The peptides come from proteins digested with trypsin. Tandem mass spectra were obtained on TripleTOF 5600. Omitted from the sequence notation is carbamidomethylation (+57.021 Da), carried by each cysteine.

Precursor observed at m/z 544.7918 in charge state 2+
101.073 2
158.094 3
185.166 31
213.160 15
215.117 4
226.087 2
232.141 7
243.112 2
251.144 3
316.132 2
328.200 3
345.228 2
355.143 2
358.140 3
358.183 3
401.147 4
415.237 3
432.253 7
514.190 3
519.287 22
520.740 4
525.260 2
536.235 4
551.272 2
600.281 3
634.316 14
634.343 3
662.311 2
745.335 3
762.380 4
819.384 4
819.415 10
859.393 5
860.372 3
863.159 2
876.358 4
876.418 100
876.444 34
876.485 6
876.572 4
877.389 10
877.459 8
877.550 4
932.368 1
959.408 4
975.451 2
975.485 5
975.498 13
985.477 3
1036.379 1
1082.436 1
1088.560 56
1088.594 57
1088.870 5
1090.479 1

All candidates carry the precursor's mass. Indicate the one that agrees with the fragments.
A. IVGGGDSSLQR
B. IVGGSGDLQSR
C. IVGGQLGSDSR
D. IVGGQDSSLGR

IVGGQDSSLGR, candidate D.

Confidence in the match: 99%
Fragment matches:
ion	m/z
y(2)	232.141
y(3)	345.228
y(4)	432.253
y(5)	519.287
y(6)	634.316
y(7)	762.380
y(8)	819.384
y(9)	876.418
y(10)	975.485
b(2)	213.160
y(1)-NH3	158.094
y(2)-NH3	215.117
y(3)-NH3	328.200
y(4)-NH3	415.237
y(5)-H2O^2+	251.144
y(9)-NH3	859.393
a(2)	185.166